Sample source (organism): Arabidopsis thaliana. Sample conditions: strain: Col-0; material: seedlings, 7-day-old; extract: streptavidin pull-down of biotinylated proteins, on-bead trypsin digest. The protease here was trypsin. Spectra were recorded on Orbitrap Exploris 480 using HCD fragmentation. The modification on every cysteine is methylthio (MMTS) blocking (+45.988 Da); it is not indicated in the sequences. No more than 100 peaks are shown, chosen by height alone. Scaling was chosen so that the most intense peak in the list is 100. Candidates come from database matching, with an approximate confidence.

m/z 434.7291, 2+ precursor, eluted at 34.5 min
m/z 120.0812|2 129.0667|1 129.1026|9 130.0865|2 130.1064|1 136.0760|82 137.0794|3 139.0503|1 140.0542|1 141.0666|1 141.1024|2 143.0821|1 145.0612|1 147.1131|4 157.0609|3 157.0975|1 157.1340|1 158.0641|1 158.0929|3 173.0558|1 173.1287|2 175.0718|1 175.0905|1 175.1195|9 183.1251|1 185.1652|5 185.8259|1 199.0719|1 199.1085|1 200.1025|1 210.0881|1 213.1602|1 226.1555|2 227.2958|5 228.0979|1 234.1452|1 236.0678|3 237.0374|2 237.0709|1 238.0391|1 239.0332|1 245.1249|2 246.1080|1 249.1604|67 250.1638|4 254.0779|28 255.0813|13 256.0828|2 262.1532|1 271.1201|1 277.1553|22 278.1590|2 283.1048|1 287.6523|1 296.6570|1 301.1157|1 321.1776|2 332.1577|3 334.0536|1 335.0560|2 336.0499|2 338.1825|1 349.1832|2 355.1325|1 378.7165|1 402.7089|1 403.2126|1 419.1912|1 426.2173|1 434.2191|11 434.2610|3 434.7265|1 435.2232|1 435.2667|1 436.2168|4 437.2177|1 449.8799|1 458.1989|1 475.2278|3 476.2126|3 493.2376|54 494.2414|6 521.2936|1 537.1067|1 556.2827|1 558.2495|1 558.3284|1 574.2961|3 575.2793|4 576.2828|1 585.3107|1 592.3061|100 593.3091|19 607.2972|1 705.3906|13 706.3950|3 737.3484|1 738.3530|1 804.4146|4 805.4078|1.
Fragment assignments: 175.1195 y1 | 262.1532 y2 | 349.1832 y3 | 493.2376 y5 | 592.3061 y6 | 296.6570 y6++ | 705.3906 y7 | 277.1553 b2 | 158.0929 y1-NH3 | 245.1249 y2-NH3 | 332.1577 y3-NH3 | 419.1912 y4-NH3 | 475.2278 y5-H2O | 476.2126 y5-NH3 | 574.2961 y6-H2O | 575.2793 y6-NH3 | 287.6523 y6-H2O++ | 249.1604 a2 | 426.2173 parent-NH3++ | 129.1026 VG-CO internal | 145.0612 GS internal | 157.0609 SS-H2O internal | 157.0975 VG internal | 175.0718 SS internal | 185.1652 LV-CO internal | 213.1602 LV internal | 136.0760 imm Y | 130.1064 VG-CO internal isotope | 137.0794 imm Y isotope | 158.0641 SS-H2O internal isotope | 250.1638 a2 isotope | 278.1590 b2 isotope | 494.2414 y5 isotope | 576.2828 y6-NH3 isotope | 593.3091 y6 isotope | 706.3950 y7 isotope
Plausible peptides:
  YLVGSSSR 0.99
Modifications: none; Chemical formula: C37H61N11O13; Theoretical neutral mass: 867.4450 Da; Precursor mass error: -1.6 ppm; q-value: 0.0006; Measured neutral mass: 867.444 Da; Order not shown by the fragments: G4-S5